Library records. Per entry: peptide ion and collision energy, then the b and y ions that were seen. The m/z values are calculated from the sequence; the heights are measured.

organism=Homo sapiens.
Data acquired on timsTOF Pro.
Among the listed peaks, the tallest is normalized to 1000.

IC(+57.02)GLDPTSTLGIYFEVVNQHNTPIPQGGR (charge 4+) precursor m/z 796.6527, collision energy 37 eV
274.1220; 494 b2 / 331.1435; 467 b3 / 417.2205; 148 y4 / 444.2275; 648 b4 / 514.2732; 269 y5 / 559.2545; 626 b5 /
602.8127; 588 y11^2 / 709.3684; 890 y13^2 / 724.4100; 401 y7 / 757.3549; 478 b7 / 758.9026; 417 y14^2 / 823.4239; 467 y15^2 /
825.4577; 313 y8 / 844.3869; 330 b8 / 896.9581; 1000 y16^2 / 939.5007; 561 y9 / 945.4346; 346 b9 / 978.4897; 533 y17^2 /
1063.5425; 385 y19^2 / 1076.5596; 335 y10 / 1115.5402; 632 b11 / 1120.0846; 428 y20^2 / 1204.6182; 286 y11 / 1335.6653; 176 b24^2

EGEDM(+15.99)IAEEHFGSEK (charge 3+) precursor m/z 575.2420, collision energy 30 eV
276.1554; 888 y2 / 481.7143; 351 y8^2 / 517.2329; 1000 y9^2 / 567.2773; 664 y5 / 647.2926; 769 y11^2 / 691.2603; 351 b6 /
704.8061; 731 y12^2 / 769.3274; 492 y13^2 / 833.3788; 440 y7 / 1033.4585; 433 y9

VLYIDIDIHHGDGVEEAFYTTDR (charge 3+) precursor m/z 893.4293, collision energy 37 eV
213.1598; 806 b2 / 376.2231; 545 b3 / 489.3072; 463 b4 / 492.2412; 575 y4 / 604.3341; 567 b5 / 644.2962; 709 y11^2 /
655.3046; 679 y5 / 701.8097; 776 y12^2 / 717.4182; 67 b6 / 774.3963; 709 b14^2 / 798.8499; 492 y14^2 / 802.3730; 545 y6 /
832.4451; 500 b7 / 838.9175; 1000 b15^2 / 867.3793; 731 y15^2 / 873.4101; 485 y7 / 903.4388; 798 b16^2 / 981.4348; 776 y17^2 /
1002.4527; 709 y8 / 1012.4916; 776 b18^2 / 1037.9769; 731 y18^2 / 1095.4904; 776 y19^2 / 1131.4952; 209 y9 / 1144.5471; 896 b20^2 /
1152.0323; 545 y20^2 / 1233.5641; 642 y21^2 / 1287.5852; 455 y11

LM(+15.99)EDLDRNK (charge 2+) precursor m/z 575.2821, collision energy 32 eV
532.2838; 758 y4 / 645.3679; 227 y5 / 733.3073; 531 b6 / 760.3948; 883 y6 / 889.4084; 594 b7 / 889.4374; 1000 y7 /
1036.4728; 422 y8

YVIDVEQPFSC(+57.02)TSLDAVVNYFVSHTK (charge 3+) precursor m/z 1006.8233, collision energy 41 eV
472.2514; 531 y4 / 491.2500; 667 b4 / 547.7851; 673 y9^2 / 590.3184; 1000 b5 / 632.8379; 716 y11^2 / 718.3882; 506 y6 /
847.4196; 376 b7 / 995.4945; 222 y8 / 1150.5544; 537 y20^2 / 1215.0757; 852 y21^2 / 1322.1234; 414 y23^2

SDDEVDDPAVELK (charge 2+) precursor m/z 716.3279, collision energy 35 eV
203.0663; 65 b2 / 260.1969; 64 y2 / 318.0932; 374 b3 / 389.2395; 82 y3 / 447.1358; 127 b4 / 488.3079; 88 y4 /
546.2042; 270 b5 / 559.3450; 34 y5 / 656.3978; 618 y6 / 661.2311; 44 b6 / 771.4247; 367 y7 / 776.2581; 163 b7 /
873.3109; 51 b8 / 886.4517; 1000 y8 / 944.3480; 84 b9 / 985.5201; 468 y9 / 1043.4164; 35 b10 / 1114.5626; 86 y10 /
1172.4590; 34 b11 / 1229.5896; 70 y11 / 1285.5431; 20 b12 / 1344.6166; 42 y12

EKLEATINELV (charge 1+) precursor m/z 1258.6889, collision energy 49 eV
500.2715; 1000 b4 / 672.3563; 385 b6 / 688.3876; 259 y6 / 785.4404; 459 b7 / 888.4673; 667 y8 / 899.4833; 178 b8 /
1001.5513; 326 y9 / 1028.5259; 526 b9 / 1141.6100; 563 b10